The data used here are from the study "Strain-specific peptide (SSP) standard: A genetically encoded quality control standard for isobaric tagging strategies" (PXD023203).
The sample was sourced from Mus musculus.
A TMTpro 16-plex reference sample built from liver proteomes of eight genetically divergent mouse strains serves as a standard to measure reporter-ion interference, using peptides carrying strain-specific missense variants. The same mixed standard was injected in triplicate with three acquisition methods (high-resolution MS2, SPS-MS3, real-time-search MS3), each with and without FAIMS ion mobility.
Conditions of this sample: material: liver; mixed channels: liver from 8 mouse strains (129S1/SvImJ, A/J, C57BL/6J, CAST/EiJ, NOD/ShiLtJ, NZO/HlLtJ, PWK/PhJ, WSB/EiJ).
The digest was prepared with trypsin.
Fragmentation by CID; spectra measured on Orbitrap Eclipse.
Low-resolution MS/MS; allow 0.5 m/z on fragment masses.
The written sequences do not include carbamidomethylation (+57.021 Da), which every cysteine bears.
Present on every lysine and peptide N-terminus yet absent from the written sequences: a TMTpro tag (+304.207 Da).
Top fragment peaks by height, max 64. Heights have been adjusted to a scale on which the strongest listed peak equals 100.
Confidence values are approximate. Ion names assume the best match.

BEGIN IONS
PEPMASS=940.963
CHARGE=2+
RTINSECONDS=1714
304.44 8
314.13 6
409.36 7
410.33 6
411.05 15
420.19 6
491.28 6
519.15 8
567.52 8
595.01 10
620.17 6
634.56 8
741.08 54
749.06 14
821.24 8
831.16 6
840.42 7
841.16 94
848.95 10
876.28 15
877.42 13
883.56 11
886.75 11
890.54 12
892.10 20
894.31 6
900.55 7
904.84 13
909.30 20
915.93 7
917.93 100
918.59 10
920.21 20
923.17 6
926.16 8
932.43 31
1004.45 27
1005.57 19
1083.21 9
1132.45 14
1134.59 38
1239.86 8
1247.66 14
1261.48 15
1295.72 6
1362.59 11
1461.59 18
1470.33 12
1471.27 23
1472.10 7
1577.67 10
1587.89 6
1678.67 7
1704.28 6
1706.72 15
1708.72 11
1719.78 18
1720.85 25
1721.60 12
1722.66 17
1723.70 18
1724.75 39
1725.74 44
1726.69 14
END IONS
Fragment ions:
876.28 → y7
1004.45 → y9 +GA
1132.45 → y10 +Q
1261.48 → y11 +E
1362.59 → y12 +T
1461.59 → y13 +V
420.19 → b1 +S[+27.9949]
519.15 → b2 +V
620.17 → b3 +T
1134.59 → b8
1247.66 → b9 +L
1577.67 → b12 +SNE
1706.72 → b13 +E
491.28 → a2
1678.67 → a13
Match: S[+27.9949]VTEQGAELSNEER (90%)
Modified residues: formylation on S1; Molecular formula: C70[13C]7H126N20[15N]2O32; Backbone bonds with an ion: 10 of 13; Observed mass: 1879.911 Da; Order not shown by the fragments: G6-A7, S10-E12